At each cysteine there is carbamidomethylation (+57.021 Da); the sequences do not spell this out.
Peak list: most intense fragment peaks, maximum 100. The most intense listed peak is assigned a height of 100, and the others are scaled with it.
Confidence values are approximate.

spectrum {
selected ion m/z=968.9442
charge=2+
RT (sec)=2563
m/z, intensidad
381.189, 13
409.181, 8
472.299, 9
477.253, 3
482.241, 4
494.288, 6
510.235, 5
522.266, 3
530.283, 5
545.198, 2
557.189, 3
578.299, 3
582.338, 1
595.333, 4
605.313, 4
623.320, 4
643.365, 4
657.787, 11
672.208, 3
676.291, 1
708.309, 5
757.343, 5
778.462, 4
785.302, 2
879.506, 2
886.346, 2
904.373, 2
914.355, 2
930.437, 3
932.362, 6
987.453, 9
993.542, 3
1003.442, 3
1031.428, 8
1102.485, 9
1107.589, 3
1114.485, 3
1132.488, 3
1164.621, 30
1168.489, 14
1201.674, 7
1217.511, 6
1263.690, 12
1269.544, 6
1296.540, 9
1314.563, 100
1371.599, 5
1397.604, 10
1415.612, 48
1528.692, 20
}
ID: GFGFITPDDGGDDLFVHQ, good, 90%
Precursor mass error: +5.1 ppm; Share of listed intensity explained: 59%; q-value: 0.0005; Measured neutral mass: 1935.874 Da
Identified fragments: 643.37 -> y5; 930.44 -> y8; 987.45 -> y9; 1102.49 -> y10; 1217.51 -> y11; 1314.56 -> y12; 657.79 -> y12²⁺; 1415.61 -> y13; 708.31 -> y13²⁺; 1528.69 -> y14; 409.18 -> b4; 522.27 -> b5; 623.32 -> b6; 1296.54 -> y12-H2O; 1397.60 -> y13-H2O; 605.31 -> b6-H2O; 557.19 -> internal-PDDGGD

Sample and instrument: The sample was sourced from Arabidopsis thaliana. Conditions of this sample: material: rosette leaf, StrepTactin affinity eluate. For digestion, trypsin was used. Tandem mass spectra were obtained on Q Exactive.